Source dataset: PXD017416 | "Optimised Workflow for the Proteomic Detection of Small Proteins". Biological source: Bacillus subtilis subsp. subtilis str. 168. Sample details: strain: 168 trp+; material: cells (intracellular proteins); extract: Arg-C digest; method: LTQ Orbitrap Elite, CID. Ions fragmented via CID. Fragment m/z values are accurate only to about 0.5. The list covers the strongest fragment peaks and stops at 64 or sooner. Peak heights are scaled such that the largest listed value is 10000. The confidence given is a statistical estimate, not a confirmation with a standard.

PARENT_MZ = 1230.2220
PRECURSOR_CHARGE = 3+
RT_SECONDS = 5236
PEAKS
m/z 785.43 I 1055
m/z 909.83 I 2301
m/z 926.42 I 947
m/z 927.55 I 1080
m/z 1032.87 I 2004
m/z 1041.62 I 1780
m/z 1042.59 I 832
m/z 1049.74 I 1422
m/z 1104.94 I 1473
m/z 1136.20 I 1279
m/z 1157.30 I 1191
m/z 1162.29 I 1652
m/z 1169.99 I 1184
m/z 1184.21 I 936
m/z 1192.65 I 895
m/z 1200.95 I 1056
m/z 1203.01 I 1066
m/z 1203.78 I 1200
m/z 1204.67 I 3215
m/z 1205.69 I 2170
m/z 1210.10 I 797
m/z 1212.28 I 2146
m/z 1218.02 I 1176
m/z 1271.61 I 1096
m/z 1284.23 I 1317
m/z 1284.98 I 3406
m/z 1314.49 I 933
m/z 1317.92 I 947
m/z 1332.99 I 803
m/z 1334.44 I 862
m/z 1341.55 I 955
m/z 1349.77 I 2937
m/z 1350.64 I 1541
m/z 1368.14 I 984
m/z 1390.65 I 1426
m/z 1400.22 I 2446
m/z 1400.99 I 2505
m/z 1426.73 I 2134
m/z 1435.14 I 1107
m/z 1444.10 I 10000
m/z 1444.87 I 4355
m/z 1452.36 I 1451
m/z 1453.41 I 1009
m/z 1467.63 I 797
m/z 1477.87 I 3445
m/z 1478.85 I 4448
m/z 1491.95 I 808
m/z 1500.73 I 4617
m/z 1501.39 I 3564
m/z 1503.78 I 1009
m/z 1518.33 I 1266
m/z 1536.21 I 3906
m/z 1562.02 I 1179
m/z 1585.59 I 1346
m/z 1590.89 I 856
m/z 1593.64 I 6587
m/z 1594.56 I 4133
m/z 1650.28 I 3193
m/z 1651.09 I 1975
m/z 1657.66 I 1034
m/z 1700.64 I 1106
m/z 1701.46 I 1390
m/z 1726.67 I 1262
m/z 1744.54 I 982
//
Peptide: NSSTIDALSTMVMEGSM[+15.9949]VKVISWYDN[+0.9840]ESGYSNR [outside chance] / NSSTIDALSTMVMEGSM[+15.9949]VKVISWYDNESGYSN[+0.9840]R [outside chance]
These differ only in where the modification sits.
Observed mass: 3687.644 Da
Peak identities (best match): {"y12": 1478.85, "y17^2": 1032.87, "y19^2": 1104.94, "y20^2": 1169.99, "y22^2": 1284.98, "y24^2": 1400.99, "y25^2": 1444.10, "y26^2": 1500.73, "y27^2": 1536.21, "y28^2": 1593.64, "y29^2": 1650.28, "y31^2": 1744.54, "b20^2": 1049.74, "b27^2": 1503.78, "b30^2": 1657.66, "b8-NH3": 785.43, "y30^2 or b31^2": 1700.64}